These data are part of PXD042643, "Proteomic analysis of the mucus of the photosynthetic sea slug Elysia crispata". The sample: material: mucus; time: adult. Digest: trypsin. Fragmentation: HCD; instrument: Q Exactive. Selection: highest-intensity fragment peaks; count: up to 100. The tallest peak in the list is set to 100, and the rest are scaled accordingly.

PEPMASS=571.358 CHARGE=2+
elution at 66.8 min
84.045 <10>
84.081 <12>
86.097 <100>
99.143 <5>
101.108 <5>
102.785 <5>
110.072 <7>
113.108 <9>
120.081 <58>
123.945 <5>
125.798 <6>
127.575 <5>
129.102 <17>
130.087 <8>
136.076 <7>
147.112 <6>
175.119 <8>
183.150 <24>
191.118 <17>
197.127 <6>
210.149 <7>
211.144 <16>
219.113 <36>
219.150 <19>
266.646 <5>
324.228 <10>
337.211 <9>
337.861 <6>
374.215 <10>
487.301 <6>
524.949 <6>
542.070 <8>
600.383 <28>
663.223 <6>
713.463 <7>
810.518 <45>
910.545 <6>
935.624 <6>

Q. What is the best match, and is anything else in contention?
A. FAIPIILAQR
Est. probability: 99%

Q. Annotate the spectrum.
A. 175.12 = y(1); 374.22 = y(3); 487.30 = y(4); 600.38 = y(5); 713.46 = y(6); 810.52 = y(7); 219.11 = b(2); 191.12 = a(2); 183.15 = int IP-CO; 211.14 = int IP; 324.23 = int IPI; 84.05 = imm. Q-NH3; 86.10 = imm. L/I; 120.08 = imm. F

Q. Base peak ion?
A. What appears at m/z 86.097 is imm. L/I, namely the immonium ion of leucine or isoleucine.

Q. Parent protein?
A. RNA helicase (RRG08_013835, A0AAE0YX67), residues 279 to 288.

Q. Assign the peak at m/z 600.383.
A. m/z 600.383 represents y(5), namely the last 5 residues (ILAQR), charge 1+.